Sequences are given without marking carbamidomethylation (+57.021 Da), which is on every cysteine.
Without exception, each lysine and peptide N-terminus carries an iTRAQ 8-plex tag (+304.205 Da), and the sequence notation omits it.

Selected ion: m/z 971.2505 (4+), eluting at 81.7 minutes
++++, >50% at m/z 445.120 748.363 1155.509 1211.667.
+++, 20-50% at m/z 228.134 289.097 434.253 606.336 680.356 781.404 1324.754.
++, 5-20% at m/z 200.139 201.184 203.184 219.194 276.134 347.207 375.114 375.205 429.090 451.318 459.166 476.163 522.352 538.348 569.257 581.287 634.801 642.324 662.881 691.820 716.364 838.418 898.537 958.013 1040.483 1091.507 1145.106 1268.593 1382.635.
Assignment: EM(ox)VTGSDDLNLVGAFVCQSTIIPSESKGFR
Assignment confidence: probable
Elemental formula: C154[13C]14H273N43[15N]2O55S2; Theoretical neutral mass: 3880.9800 Da; Explained intensity: 59%; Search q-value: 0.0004; From protein: Similar to RIKEN cDNA 9330182L06 (Predicted), isoform CRA_a (Elapor2, A6K224); Position in protein: 740-769; Observed mass: 3880.973 Da; Order not fixed by the main ion series: S6-D7, L11-I21, P23-E25, S26-R30
Peak identities: y5 = 898.537 | y8 = 1211.667 | y8^2+ = 606.336 | y9 = 1324.754 | y9^2+ = 662.881 | b1 = 434.253 | b2 = 581.287 | b3 = 680.356 | b4 = 781.404 | b5 = 838.418 | b7 = 1040.483 | b8 = 1155.509 | b9 = 1268.593 | b10 = 1382.635 | b8-64 = 1091.507 | internal LN-28 = 200.139 | internal LN = 228.134 | internal GAF = 276.134 | internal CQ = 289.097 | internal GSDD = 375.114 | internal VGAF = 375.205

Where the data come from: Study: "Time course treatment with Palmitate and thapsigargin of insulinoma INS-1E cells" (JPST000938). The sample analysed here came from Rattus rattus. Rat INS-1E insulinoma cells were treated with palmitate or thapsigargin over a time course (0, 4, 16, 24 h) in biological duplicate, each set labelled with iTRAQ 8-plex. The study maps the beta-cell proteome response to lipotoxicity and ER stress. Conditions of this sample: material: INS-1E insulinoma cells; strain: INS-1E. Proteins were proteolysed with trypsin. Instrument used: LTQ Orbitrap Velos. Fragmentation used: HCD.